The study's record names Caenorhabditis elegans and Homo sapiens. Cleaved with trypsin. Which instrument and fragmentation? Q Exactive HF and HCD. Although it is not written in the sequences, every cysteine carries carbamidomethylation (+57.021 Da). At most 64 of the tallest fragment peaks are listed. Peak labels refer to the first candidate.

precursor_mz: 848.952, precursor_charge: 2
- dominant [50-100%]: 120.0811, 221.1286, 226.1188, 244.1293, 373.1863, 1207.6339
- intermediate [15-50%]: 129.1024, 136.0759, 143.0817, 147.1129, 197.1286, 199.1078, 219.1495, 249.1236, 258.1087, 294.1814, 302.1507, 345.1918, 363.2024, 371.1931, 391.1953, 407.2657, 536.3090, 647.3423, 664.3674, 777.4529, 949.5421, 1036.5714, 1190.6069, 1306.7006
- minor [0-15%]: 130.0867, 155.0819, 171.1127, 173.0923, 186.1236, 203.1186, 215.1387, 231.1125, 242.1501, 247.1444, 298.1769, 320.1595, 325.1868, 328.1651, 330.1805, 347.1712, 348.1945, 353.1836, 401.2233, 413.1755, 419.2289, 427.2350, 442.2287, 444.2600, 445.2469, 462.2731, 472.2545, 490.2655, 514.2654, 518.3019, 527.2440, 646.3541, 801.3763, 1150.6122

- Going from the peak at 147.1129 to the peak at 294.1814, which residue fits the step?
  Delta = 147.0685; match: phenylalanine (F) (residue mass 147.0684).

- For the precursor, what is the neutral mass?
  It comes to 1695.889 Da, via (m/z − 1.00728) × 2.

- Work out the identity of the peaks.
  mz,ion
147.1129,y1+
294.1814,y2+
407.2657,y3+
536.3090,y4+
664.3674,y5+
777.4529,y6+
949.5421,y8+
1036.5714,y9+
1150.6122,y10+
1207.6339,y11+
1306.7006,y12+
143.0817,b2+
244.1293,b3+
391.1953,b4+
490.2655,b5+
129.1024,y1-H2O+
130.0867,y1-NH3+
518.3019,y4-H2O+
646.3541,y5-H2O+
647.3423,y5-NH3+
1190.6069,y11-NH3+
226.1188,b3-H2O+
373.1863,b4-H2O+
472.2545,b5-H2O+
363.2024,a4+
462.2731,a5+
155.0819,internal AT-H2O
173.0923,internal AT
219.1495,internal FV-CO
221.1286,internal TF-CO
231.1125,internal TF-H2O
242.1501,internal IQ
247.1444,internal FV
249.1236,internal TF
258.1087,internal QE
302.1507,internal ATF-H2O
320.1595,internal ATF
330.1805,internal TFV-H2O
348.1945,internal TFV
353.1836,internal IQE-H2O
371.1931,internal IQE
419.2289,internal ATFV
442.2287,internal AIQE
120.0811,Imm-F

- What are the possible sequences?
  {"AATFVGNSTAIQELFK": "99%"}

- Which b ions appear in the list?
  b2, b3, b4 and b5.

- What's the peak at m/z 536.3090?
  The ion at m/z 536.3090 is y4+, corresponding to the last 4 residues (ELFK), charge 1+.

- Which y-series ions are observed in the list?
  y1, y2, y3, y4, y5, y6, y8, y9, y10, y11 and y12.

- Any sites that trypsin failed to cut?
  Missed sites: 0.